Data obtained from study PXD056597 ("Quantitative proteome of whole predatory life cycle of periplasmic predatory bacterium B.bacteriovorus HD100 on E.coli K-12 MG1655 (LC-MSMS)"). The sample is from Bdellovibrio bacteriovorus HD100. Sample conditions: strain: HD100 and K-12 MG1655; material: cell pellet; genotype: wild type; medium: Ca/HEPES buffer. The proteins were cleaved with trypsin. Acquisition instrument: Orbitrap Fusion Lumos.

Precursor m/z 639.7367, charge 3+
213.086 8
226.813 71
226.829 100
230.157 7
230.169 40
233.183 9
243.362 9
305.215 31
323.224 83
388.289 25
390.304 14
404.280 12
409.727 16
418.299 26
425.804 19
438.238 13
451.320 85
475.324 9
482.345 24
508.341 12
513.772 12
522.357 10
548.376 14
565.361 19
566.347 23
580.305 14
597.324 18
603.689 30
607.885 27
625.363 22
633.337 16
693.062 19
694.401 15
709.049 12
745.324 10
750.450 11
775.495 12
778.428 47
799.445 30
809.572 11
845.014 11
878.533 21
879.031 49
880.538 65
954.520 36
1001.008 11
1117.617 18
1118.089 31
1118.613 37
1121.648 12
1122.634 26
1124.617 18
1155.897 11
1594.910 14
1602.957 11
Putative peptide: [+304.2071]-IK[+304.2071]IPYQDK[+304.2071]
Confidence: 99%
Alternative assignments: none found
Elemental formula: C71[13C]21H152N14[15N]6O22
Calculated mass: 1916.1917 Da
Mass error: -1.8 ppm
Intensity explained: 22%
Protein match: Ubiquinone/menaquinone biosynthesis protein (Bd2350, Q6MKN8)
Observed mass: 1916.188 Da
Peak assignments:
y1: 451.320
y2: 566.347
y3: 694.401
y5: 954.520
y7^2: 750.450
b1: 418.299
b2^2: 425.804
b3^2: 482.345
b4-17^2: 522.357
a1: 390.304
tag ion: 305.215